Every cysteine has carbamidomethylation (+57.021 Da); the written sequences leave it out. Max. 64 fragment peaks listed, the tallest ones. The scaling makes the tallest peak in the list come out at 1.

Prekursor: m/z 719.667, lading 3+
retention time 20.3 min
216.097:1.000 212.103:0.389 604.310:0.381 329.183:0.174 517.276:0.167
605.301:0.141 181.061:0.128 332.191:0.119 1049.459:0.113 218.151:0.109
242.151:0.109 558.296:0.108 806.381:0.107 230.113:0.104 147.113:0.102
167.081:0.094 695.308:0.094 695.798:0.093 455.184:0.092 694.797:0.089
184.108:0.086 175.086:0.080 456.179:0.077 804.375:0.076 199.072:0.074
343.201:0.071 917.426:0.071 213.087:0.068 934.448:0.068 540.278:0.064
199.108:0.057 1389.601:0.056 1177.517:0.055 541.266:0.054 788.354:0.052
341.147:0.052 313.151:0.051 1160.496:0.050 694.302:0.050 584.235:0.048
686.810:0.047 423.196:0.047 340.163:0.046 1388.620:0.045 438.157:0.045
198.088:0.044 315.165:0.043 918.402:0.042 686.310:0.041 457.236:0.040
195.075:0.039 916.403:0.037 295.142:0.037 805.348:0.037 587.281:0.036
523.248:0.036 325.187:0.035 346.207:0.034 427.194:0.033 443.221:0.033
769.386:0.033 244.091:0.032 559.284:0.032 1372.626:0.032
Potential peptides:
* SQIQTPNPNQDQW[Oxidation]SGQNAK [90%]
PTMs: oxidation on W13; Formula: C89H137N29O34; Intensity explained: 72%; Organism: Homo sapiens; Neutral mass: 2155.979 Da; Order not fixed by the main ion series: S1-Q2, P6-N7, P8-N9, G15-Q16
Peak assignments: 147.113 y_1, 218.151 y_2, 332.191 y_3, 517.276 y_5, 604.310 y_6, 806.381 y_7, 934.448 y_8, 1049.459 y_9, 1177.517 y_10, 1388.620 y_12, 216.097 b_2, 329.183 b_3, 457.236 b_4, 558.296 b_5, 769.386 b_7, 315.165 y_3-NH3, 443.221 y_4-NH3, 587.281 y_6-NH3, 788.354 y_7-H2O, 917.426 y_8-NH3, 1160.496 y_10-NH3, 686.310 y_12-NH3^2, 198.088 b_2-H2O, 199.072 b_2-NH3, 540.278 b_5-H2O, 541.266 b_5-NH3, 184.108 internal PN-CO, 199.108 internal TP, 212.103 internal PN, 230.113 internal QT, 242.151 internal QI, 244.091 internal QD, 295.142 internal TPN-H2O, 313.151 internal TPN, 325.187 internal IQT-H2O, 340.163 internal PNQ, 343.201 internal IQT, 686.810 y_12-NH3^2 M+1

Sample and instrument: Sample from Homo sapiens. The sample: material: whole ejaculate; clinical group: healthy normozoospermic fertile. The enzyme used for digestion was trypsin. Spectrometer: Q Exactive HF.